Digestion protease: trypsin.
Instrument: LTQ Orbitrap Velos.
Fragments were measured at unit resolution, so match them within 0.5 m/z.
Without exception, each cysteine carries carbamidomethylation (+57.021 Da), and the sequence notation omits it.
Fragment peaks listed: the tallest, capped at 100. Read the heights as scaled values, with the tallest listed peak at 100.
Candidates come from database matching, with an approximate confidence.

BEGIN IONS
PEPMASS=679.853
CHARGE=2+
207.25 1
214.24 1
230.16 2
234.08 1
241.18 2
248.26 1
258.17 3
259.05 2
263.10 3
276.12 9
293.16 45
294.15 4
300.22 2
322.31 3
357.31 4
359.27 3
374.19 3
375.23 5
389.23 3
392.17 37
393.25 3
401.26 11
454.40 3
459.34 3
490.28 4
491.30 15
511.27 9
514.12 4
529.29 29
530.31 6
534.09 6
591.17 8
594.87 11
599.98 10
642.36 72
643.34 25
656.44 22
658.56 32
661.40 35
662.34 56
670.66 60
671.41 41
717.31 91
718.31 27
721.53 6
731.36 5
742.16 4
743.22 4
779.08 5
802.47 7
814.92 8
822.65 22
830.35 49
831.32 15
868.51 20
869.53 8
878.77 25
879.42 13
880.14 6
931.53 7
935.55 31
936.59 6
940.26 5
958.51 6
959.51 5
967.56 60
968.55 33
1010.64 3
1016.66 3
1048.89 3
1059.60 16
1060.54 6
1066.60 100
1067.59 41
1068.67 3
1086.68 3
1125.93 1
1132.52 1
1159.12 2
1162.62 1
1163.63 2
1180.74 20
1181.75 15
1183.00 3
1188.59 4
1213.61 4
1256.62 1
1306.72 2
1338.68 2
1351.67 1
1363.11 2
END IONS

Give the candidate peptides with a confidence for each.
GIETKLPEVVNC (almost certain, 99%)

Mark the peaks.
293.16 -> y2 +NC, 392.17 -> y3 +V, 491.30 -> y4 +V, 717.31 -> y6 +PE, 830.35 -> y7 +L, 958.51 -> y8 +K, 1059.60 -> y9 +T, 1188.59 -> y10 +E, 594.87 -> y10++, 300.22 -> b3 +GIE, 401.26 -> b4 +T, 529.29 -> b5 +K, 642.36 -> b6 +L, 868.51 -> b8 +PE, 967.56 -> b9 +V, 1066.60 -> b10 +V, 1180.74 -> b11 +N, 276.12 -> y2-NH3, 374.19 -> y3-H2O, 375.23 -> y3-NH3, 511.27 -> b5-H2O, 721.53 -> b7-H2O, 1162.62 -> b11-H2O, 1163.63 -> b11-NH3, 670.66 -> precursor-H2O++, 393.25 -> y3 iso1, 643.34 -> b6 iso1, 718.31 -> y6 iso1, 831.32 -> y7 iso1, 869.53 -> b8 iso1, 959.51 -> y8 iso1, 968.55 -> b9 iso1, 1060.54 -> y9 iso1, 1067.59 -> b10 iso1, 1181.75 -> b11 iso1

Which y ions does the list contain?
y2, y3, y4, y6, y7, y8, y9 and y10.

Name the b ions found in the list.
b3, b4, b5, b6, b8, b9, b10 and b11.

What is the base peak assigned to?
The peak at m/z 1066.60 is the ion b10, which here means the first 10 residues (GIETKLPEVV), charge 1+.

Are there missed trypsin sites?
The number of missed sites is 1: after K5.